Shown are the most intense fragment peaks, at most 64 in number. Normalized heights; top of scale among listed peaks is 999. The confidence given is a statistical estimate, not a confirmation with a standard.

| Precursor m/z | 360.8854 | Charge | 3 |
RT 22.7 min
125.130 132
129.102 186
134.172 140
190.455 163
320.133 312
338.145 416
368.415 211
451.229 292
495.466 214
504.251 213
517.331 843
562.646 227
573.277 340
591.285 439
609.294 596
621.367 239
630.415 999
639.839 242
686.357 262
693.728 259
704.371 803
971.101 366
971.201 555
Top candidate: IEAHIASLVK (weak, 60%)
Ions assigned: 129.102: y1-H2O+, 320.133: int EAH-H2O, 338.145: int EAH, 451.229: b4+, 517.331: y5+, 630.415: y6+, 704.371: b7-H2O+

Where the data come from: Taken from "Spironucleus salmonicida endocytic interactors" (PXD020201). The sample comes from Spironucleus salmonicida. Experimental condition: extract: native anti-HA co-immunoprecipitation eluate. Digestion of the proteins employed trypsin. Source instrument: Orbitrap Fusion Lumos.